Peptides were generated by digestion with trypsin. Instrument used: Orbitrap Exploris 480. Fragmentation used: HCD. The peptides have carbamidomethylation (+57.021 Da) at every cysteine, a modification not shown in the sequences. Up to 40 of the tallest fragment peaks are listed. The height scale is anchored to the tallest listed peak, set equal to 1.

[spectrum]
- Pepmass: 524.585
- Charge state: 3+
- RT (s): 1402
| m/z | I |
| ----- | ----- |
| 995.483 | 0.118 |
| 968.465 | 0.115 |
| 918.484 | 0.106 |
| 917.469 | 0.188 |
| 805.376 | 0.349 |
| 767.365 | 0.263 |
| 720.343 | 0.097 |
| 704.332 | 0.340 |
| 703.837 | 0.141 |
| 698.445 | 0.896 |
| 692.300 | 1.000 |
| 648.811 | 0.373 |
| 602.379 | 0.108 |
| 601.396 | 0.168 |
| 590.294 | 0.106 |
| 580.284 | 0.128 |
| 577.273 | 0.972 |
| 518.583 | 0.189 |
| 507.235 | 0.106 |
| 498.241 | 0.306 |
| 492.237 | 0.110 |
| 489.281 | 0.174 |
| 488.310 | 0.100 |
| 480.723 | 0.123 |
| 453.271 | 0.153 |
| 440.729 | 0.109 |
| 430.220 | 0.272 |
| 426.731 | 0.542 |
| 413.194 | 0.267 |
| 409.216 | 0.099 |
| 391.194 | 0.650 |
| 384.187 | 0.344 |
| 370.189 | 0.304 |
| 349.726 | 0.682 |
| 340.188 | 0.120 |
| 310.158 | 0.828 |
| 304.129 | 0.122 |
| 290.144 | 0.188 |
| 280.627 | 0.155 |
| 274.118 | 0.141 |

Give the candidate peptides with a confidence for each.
{"FQHK[+226.0776]LDWTDR": "90%"}

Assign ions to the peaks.
290.144 -> y2; 391.194 -> y3; 577.273 -> y4; 692.300 -> y5; 805.376 -> y6; 580.284 -> y7++; 648.811 -> y8++; 413.194 -> b3; 767.365 -> b4; 384.187 -> b4++; 440.729 -> b5++; 995.483 -> b6; 498.241 -> b6++; 280.627 -> y4-NH3++; 703.837 -> y9-H2O++; 704.332 -> y9-NH3++; 518.583 -> parent-H2O+++; 492.237 -> int. HK[+226.0776]